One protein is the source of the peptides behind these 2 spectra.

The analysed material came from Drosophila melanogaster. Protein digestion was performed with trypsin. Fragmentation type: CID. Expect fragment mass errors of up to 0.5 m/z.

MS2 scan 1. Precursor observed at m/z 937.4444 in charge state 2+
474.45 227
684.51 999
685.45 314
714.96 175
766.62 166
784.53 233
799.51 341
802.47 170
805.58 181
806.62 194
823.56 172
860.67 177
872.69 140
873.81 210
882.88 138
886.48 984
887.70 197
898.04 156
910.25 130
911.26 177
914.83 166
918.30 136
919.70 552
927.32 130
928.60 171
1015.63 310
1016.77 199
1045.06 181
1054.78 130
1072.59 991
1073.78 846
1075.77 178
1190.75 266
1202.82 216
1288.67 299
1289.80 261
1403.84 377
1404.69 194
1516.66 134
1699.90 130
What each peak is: 474.45 (y3 +WLR) | 684.51 (y5 +PL) | 799.51 (y6 +D) | 886.48 (y7 +S) | 1015.63 (y8 +E) | 1072.59 (y9 +G) | 1288.67 (y11 +SE) | 1403.84 (y12 +D) | 1516.66 (y13 +I) | 802.47 (b7) | 1075.77 (b10 +GES) | 1190.75 (b11 +D) | 1699.90 (b15) | 784.53 (b7-H2O) | 928.60 (parent-H2O^2) | 685.45 (y5 iso1) | 1016.77 (y8 iso1) | 1073.78 (y9 iso1) | 1289.80 (y11 iso1) | 1404.69 (y12 iso1)
Best match: ELDIDSEGESDPLWLR (confidence 99%)

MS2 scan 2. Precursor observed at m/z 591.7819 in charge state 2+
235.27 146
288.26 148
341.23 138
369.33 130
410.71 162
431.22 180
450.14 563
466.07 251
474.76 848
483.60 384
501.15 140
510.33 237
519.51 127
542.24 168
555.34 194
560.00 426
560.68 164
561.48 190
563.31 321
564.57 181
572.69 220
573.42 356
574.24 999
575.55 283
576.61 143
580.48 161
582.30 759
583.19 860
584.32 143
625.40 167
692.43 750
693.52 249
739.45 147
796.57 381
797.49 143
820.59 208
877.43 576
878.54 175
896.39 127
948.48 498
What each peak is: 450.14 (y3 +M(ox)QR) | 563.31 (y4 +L) | 692.43 (y5 +E) | 410.71 (y6^2 +Q) | 877.43 (y7 +G) | 948.48 (y8 +A) | 474.76 (y8^2) | 510.33 (y9^2 +A) | 235.27 (b2 +YA) | 288.26 (b3-H2O) | 583.19 (parent-H2O^2) | 693.52 (y5 iso1) | 878.54 (y7 iso1)
Best match: YAAGQELM(ox)QR (confidence 99%)

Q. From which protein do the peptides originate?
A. Polycomb protein Su(z)12 (Su(z)12, Q9NJG9).

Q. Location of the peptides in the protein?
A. ELDIDSEGESDPLWLR (542-557), YAAGQELMQR (652-661).

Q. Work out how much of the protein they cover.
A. Coverage: 26 of 900 residues, 3%.